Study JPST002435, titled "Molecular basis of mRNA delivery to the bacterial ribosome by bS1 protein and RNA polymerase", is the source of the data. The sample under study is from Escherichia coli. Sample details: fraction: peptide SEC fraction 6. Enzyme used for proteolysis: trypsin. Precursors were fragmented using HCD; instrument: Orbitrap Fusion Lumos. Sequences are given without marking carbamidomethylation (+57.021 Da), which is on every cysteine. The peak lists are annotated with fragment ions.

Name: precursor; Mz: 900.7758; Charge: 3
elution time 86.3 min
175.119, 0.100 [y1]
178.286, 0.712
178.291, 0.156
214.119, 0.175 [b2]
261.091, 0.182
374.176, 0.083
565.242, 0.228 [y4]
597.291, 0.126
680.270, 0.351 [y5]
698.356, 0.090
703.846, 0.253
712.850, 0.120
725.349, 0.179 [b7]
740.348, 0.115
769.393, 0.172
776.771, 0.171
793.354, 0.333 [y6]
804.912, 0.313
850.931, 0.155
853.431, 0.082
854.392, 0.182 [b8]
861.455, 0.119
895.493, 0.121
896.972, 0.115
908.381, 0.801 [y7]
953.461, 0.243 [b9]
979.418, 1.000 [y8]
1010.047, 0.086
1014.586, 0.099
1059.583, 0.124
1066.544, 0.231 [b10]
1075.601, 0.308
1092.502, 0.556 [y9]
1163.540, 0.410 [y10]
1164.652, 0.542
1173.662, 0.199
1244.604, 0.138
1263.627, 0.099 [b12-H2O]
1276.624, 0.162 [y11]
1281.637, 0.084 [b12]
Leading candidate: VNPADDIEVINTE(+14.02)LALADLDTCER (90%)
PTMs: methylation on E13 | Monoisotopic mass: 2699.2960 Da | Precursor error: +3.5 ppm | Intensity explained: 53% | Source protein: Ribosome-binding ATPase YchF (ychF, P0ABU3) | Protein's organism: Escherichia coli